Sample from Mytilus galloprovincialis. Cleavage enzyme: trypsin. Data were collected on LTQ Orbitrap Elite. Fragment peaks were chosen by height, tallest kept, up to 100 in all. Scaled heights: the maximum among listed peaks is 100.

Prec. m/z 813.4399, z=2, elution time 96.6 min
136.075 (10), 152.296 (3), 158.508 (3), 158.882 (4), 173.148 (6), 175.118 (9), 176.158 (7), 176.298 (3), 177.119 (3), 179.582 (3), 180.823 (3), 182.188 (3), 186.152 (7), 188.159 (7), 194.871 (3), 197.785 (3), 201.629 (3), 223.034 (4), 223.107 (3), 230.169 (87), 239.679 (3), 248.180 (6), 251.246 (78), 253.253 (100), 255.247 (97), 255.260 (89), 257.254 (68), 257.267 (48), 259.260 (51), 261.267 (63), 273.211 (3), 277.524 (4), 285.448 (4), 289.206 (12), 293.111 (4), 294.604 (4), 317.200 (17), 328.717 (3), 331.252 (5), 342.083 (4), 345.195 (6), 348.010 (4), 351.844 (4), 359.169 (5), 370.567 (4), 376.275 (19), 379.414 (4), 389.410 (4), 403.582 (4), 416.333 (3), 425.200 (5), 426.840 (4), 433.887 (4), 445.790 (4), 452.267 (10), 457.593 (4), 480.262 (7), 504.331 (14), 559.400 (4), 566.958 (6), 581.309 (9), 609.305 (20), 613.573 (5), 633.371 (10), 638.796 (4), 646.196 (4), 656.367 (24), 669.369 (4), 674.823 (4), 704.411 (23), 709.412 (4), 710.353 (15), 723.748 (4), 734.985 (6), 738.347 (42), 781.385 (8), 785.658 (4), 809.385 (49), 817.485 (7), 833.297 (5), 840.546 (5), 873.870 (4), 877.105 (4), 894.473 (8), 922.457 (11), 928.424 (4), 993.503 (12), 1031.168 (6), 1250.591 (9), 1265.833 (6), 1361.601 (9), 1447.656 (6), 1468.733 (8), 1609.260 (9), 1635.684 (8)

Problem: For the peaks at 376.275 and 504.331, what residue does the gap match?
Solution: They sit 128.056 apart, and that matches glutamine (Q) (residue mass 128.059).

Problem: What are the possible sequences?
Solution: (+229.16)-SYEEAIAEQK(+229.16), 0.99

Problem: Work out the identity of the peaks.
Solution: 376.275 y1 +K(+229.16) | 504.331 y2 +Q | 633.371 y3 +E | 704.411 y4 +A | 817.485 y5 +I | 317.200 b1 +(+229.16)-S | 480.262 b2 +Y | 609.305 b3 +E | 738.347 b4 +E | 809.385 b5 +A | 922.457 b6 +I | 993.503 b7 +A | 1250.591 b9 +EQ | 289.206 a1 | 452.267 a2 | 581.309 a3 | 710.353 a4 | 781.385 a5 | 894.473 a6 | 136.075 immonium Y | 230.169 intact tag

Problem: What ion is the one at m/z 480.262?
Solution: The ion at m/z 480.262 is b2, corresponding to the first 2 residues (SY), charge 1+.

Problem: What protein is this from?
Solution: Ribosome-binding protein 1 (MGAL_10B082617, A0A8B6D5B5), residues 32 to 41.

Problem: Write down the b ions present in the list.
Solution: b1, b2, b3, b4, b5, b6, b7 and b9.

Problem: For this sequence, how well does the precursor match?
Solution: That is an error of -3.8 ppm, since the calculated m/z is 813.4430.